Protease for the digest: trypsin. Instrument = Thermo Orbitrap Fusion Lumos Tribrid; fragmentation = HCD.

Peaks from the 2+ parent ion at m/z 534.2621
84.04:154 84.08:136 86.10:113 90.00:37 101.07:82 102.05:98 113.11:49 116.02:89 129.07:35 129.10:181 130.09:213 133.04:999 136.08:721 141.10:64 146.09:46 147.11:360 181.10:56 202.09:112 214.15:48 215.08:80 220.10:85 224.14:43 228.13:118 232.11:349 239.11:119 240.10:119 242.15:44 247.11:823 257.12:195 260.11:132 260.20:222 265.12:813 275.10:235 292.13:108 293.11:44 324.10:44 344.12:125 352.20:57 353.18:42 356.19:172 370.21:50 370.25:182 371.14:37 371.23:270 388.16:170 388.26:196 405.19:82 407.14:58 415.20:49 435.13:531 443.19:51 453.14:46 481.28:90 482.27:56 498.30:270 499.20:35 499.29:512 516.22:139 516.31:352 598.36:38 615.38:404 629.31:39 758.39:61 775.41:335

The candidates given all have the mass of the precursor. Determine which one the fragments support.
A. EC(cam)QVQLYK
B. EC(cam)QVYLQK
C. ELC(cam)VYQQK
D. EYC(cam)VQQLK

Choice D, EYC(cam)VQQLK. Matches (b and y ions) = 1 for A, 2 for B, 1 for C and 8 for D.

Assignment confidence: very strong, 99%
Peaks accounted for:
| m/z | ion |
|---|---|
| 133.04 | imm(C(cam)) |
| 265.12 | a_2 |
| 136.08 | imm(Y) |
| 435.13 | b_3-H2O |
| 499.29 | y_4-NH3 |
| 615.38 | y_5 |
| 147.11 | y_1 |
| 516.31 | y_4 |
| 232.11 | int. C(cam)V-CO |
| 775.41 | y_6 |
| 371.23 | y_3-NH3 |
| 498.30 | y_4-H2O |
| 275.10 | b_2-H2O |
| 260.20 | y_2 |
| 130.09 | y_1-NH3 |
| 388.26 | y_3 |
| 257.12 | int. QQ |
| 370.25 | y_3-H2O |
| 129.10 | y_1-H2O |
| 356.19 | int. VQQ |
| 388.16 | int. C(cam)VQ |
| 84.04 | imm(E-H2O) |
| 516.22 | int. C(cam)VQQ |
| 84.08 | imm(K-NH3) |
| 260.11 | int. C(cam)V |
| 228.13 | int. VQ |
| 86.10 | imm(L/I) |
| 102.05 | a_1 |
| 101.07 | imm(Q) |
| 758.39 | y_6-NH3 |
| 370.21 | int. QQL |
| 214.15 | int. QL-CO |
| 453.14 | b_3 |
| 242.15 | int. QL |
| 324.10 | int. YC(cam) |
| 293.11 | b_2 |
| 598.36 | y_5-NH3 |